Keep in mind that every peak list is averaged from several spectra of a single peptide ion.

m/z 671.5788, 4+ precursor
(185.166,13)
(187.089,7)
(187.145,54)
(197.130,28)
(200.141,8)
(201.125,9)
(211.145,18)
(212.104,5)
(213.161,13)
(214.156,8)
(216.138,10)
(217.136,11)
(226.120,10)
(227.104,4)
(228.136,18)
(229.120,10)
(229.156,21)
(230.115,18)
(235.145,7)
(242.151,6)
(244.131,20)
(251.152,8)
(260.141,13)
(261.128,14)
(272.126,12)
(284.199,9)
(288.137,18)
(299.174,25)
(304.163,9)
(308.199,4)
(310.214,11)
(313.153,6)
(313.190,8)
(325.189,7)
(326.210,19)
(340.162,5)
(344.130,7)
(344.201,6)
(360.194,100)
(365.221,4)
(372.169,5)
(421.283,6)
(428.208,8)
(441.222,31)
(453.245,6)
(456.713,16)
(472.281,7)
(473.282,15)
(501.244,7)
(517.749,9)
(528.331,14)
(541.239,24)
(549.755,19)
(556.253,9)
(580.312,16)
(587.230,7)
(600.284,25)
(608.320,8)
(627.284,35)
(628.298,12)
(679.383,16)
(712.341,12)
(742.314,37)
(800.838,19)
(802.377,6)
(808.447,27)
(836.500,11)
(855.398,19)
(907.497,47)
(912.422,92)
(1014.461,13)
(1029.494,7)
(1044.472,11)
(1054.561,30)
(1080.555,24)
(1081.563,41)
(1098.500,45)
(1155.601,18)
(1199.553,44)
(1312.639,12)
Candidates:
1. LTLNSKPMDGWQITWGLDADHER, probability 90%
Elemental formula: C118H179N33O37S; Calculated mass: 2682.2860 Da; Intensity explained: 41%; Order taken from the database: L1-Q12, E22-R23
Labelled peaks: 187.15 -> a2, 197.13 -> b2-H2O, 304.16 -> y2, 310.21 -> b3-H2O, 313.19 -> int SKP, 344.13 -> int PMD, 372.17 -> int GWQ, 428.21 -> y7++, 441.22 -> y3, 456.71 -> y8++, 541.24 -> y9-NH3++, 549.76 -> y9++, 556.25 -> y4, 587.23 -> int PMDGW, 600.28 -> y10++, 627.28 -> y5, 628.30 -> y5 iso1, 712.34 -> y12-NH3++, 742.31 -> y6, 855.40 -> y7, 912.42 -> y8, 1098.50 -> y9, 1199.55 -> y10, 1312.64 -> y11

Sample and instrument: Species of origin: Escherichia coli. The method of fragmentation was HCD.